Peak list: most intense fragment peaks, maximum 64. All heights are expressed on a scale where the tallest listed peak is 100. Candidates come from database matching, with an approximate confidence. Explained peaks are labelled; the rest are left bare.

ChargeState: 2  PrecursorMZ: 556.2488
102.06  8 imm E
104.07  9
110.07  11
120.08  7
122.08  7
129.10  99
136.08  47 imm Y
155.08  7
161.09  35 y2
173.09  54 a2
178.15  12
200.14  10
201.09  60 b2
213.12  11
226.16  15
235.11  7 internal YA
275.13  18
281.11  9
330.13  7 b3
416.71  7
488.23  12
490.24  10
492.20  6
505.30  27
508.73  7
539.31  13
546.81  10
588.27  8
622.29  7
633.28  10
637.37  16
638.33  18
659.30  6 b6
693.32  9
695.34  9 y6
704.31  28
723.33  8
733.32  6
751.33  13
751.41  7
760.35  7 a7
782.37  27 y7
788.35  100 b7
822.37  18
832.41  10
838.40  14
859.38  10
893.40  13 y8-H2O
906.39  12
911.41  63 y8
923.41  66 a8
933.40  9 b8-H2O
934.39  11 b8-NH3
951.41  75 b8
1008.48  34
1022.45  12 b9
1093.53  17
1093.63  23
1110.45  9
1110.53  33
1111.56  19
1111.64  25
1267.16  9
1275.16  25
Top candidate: AEESKNEYAA, 0.99
PTMs: none | Calculated mass: 1110.4829 Da | Precursor error: +0.1 ppm | Explained intensity: 47% | Bond coverage: 7 of 9 | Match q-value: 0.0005 | Observed mass: 1110.483 Da | Residues the ladder does not order: A1-E2, K5-N6

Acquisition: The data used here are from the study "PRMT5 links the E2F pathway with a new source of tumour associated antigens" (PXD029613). Organism of origin: Homo sapiens. Sample conditions: strain: HCT116; material: colon cancer cells. Note that the peptides were measured with no protease digestion. Instrument | Orbitrap Fusion Lumos.